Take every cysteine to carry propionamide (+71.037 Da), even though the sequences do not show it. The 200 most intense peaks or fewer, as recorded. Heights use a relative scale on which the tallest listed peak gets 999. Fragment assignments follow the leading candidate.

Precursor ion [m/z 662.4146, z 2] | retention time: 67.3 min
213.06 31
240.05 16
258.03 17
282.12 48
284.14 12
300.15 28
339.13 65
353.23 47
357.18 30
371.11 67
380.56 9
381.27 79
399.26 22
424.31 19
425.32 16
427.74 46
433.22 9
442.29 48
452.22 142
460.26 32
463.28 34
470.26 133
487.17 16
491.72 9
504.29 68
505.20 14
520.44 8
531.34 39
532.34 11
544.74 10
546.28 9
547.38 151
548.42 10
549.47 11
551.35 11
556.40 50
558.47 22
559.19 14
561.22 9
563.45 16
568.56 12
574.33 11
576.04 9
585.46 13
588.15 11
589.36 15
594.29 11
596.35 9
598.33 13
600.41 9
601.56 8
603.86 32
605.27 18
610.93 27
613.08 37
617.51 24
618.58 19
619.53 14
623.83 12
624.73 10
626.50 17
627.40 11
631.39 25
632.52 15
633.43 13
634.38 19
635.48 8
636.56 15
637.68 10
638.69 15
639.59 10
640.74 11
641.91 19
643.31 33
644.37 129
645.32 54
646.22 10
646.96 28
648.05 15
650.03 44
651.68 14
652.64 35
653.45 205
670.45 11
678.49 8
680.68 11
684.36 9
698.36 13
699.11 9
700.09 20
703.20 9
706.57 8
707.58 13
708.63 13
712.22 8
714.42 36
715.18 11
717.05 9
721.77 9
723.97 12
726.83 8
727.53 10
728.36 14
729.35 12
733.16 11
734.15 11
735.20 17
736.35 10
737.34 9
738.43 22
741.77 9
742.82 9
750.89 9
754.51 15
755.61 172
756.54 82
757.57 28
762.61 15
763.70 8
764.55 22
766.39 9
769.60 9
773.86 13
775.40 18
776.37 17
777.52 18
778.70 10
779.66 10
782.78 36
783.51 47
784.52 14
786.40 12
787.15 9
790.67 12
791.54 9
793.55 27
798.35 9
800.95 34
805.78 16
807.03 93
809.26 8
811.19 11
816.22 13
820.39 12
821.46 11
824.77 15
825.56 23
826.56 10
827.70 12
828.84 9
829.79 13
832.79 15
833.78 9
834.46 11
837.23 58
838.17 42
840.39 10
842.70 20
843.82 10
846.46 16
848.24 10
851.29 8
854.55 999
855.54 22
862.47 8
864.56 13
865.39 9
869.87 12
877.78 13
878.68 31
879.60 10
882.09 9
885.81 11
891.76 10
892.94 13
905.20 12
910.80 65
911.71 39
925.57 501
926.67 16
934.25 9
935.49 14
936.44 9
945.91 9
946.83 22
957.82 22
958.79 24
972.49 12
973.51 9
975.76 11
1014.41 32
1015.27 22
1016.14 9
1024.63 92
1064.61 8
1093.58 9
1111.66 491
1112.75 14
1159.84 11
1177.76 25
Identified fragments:
213.06  b2
282.12  b3-H2O
300.15  b3
381.27  b4-H2O
399.26  b4
427.74  y8^2
452.22  b5-H2O
460.26  y4
463.28  y9^2
470.26  b5
531.34  y5
532.34  y5 isotope
547.38  y11-H2O^2
556.40  y11^2
644.37  y6
645.32  y6 isotope
653.45  precursor-H2O^2
793.55  b8
854.55  y8
855.54  y8 isotope
925.57  y9
926.67  y9 isotope
1024.63  y10
1111.66  y11
1112.75  y11 isotope
1177.76  b12
Shortlist:
#1 VLSVAPLLAEAIK	0.99
Modifications: none
Chemical formula: C62H110N14O17
Theoretical neutral mass: 1322.8173 Da
Bond coverage: 8 of 12
Stretches of unproven order: V1-L2, P6-L7, E10-I12

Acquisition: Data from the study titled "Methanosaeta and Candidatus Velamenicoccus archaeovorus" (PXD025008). The sample: run type: fraction series; organism: Methanosaeta and Candidatus Velamenicoccus archaeovorus (enrichment culture); material: cells; medium: methanogenic medium with limonene as carbon source; extract: 10 000 S pellet (10kS cells); fraction: gel slice 02. Digestion: trypsin. Setup: LTQ Orbitrap Velos, CID. Fragment m/z values are accurate only to about 0.5.